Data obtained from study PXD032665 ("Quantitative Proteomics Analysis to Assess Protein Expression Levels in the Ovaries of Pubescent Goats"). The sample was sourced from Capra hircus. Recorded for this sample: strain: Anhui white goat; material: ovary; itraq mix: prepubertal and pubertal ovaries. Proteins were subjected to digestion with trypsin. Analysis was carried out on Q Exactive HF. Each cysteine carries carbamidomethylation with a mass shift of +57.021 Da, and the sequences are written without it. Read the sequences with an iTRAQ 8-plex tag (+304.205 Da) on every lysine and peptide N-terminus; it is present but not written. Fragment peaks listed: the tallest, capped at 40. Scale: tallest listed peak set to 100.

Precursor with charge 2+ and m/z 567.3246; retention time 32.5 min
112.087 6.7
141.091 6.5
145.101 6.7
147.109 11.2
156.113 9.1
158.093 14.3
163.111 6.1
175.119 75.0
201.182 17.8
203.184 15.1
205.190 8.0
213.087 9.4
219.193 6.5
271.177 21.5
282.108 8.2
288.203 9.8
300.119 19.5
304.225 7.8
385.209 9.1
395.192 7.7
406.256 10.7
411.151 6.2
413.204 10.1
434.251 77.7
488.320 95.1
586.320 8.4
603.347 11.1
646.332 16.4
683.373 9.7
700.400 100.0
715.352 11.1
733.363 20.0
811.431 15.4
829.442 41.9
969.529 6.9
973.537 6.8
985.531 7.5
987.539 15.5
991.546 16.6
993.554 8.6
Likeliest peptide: EPDSILR
Chance of being right: 0.99
Runners-up: none close
Modified residues: only the fixed ones; Chemical formula: C42[13C]7H84N13[15N]O16; Calculated mass: 1132.6395 Da; Matched intensity: 69%; Cleavages seen: 6 of 6; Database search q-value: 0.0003; Precursor neutral mass: 1132.635 Da; Order taken from the database: none
Annotation:
112.087  imm R-17
158.093  y(1)-17
175.119  y(1)
213.087  PD internal
271.177  y(2)-17
282.108  PDS-18 internal
288.203  y(2)
300.119  PDS internal
406.256  a(1)
413.204  PDSI internal
434.251  b(1)
488.320  y(4)
586.320  y(5)-17
603.347  y(5)
646.332  b(3)
683.373  y(6)-17
700.400  y(6)
715.352  b(4)-18
733.363  b(4)